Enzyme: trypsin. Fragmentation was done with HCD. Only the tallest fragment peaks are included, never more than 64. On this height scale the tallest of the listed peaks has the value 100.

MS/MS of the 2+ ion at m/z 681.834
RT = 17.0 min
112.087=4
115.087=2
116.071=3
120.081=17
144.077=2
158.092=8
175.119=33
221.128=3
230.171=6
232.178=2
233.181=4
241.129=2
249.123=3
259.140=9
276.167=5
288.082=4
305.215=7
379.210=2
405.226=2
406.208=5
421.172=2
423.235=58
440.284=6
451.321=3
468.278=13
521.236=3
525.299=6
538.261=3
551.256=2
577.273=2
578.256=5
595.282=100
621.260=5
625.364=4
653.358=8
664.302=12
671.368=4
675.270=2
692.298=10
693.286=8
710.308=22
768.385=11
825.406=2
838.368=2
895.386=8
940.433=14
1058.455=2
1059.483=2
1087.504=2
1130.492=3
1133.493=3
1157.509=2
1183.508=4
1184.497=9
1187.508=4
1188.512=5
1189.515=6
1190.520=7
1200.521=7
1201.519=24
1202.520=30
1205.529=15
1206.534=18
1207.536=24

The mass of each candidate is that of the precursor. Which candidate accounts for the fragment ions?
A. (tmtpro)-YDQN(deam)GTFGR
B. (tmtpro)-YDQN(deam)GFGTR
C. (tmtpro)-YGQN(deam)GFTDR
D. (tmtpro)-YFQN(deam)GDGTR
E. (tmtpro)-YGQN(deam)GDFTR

Answer: E
Matching b and y ions: 4 for A, 5 for B, 11 for C, 5 for D and 15 for E.

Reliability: confident, 99%
Peak labels: 112.09 is imm R-NH3 | 120.08 is imm F | 158.09 is y1-NH3 | 175.12 is y1 | 221.13 is int(FT-CO) | 249.12 is int(FT) | 259.14 is y2-NH3 | 276.17 is y2 | 288.08 is int(N(deam)GD) | 305.22 is whole tag | 405.23 is y3-H2O | 406.21 is y3-NH3 | 421.17 is int(GDFT) | 423.24 is y3 | 440.28 is a1 | 468.28 is b1 | 521.24 is y4-NH3 | 525.30 is b2 | 538.26 is y4 | 577.27 is y5-H2O | 578.26 is y5-NH3 | 595.28 is y5 | 625.36 is a3 | 653.36 is b3 | 692.30 is y6-H2O | 693.29 is y6-NH3 | 710.31 is y6 | 768.39 is b4 | 825.41 is b5 | 838.37 is y7 | 895.39 is y8 | 940.43 is b6 | 1087.50 is b7